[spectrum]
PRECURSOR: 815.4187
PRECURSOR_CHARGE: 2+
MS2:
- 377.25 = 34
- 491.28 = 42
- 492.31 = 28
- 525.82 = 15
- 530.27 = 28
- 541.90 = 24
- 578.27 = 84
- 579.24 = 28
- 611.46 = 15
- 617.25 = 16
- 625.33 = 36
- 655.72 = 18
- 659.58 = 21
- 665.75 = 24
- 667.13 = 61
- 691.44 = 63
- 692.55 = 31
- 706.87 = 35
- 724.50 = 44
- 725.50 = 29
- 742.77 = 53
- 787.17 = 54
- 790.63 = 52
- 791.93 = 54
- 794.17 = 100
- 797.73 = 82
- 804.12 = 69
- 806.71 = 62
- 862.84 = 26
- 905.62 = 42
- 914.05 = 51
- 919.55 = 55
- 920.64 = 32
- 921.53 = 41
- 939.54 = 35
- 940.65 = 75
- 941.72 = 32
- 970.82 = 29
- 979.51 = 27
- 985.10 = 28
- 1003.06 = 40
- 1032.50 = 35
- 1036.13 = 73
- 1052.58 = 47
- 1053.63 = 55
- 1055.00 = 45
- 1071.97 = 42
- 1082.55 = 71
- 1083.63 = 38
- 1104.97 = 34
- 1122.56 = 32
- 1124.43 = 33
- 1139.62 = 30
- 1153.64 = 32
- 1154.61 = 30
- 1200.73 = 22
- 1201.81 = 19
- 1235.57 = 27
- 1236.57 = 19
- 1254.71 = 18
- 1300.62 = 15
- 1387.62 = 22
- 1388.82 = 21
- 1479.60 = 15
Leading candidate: EISFAYEVLSNPEK[+4.0251] (very strong)
PTMs: a SILAC label on K14
Calculated monoisotopic mass: 1628.8236 Da
Source protein: DnaJ homolog subfamily A member 2 (DNAJA2, O60884)
Location: 49-62
Protein's organism: Homo sapiens
Residues the ladder does not order: E1-I2, P12-E13
Explained peaks:
377.25: y(3)+
491.28: y(4)+
530.27: b(5)-H2O+
541.90: y(9)++
578.27: y(5)+
579.24: y(5)+ M+1
691.44: y(6)+
692.55: y(6)+ M+1
790.63: y(7)+
806.71: precursor-H2O++
919.55: y(8)+
920.64: y(8)+ M+1
939.54: b(8)+
1052.58: b(9)+
1082.55: y(9)+
1083.63: y(9)+ M+1
1139.62: b(10)+
1153.64: y(10)+
1235.57: b(11)-H2O+
1300.62: y(11)+
1387.62: y(12)+
1479.60: b(13)+

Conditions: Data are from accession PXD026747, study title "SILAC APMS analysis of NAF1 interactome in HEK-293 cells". The biological material was derived from Homo sapiens. Experimental condition: strain: Flp-In T-REx 293; material: cells; time: 3 h induction. Protein cleavage by trypsin. Instrument for these spectra: LTQ Orbitrap Elite. MS2 resolution: low (0.5 m/z tolerance).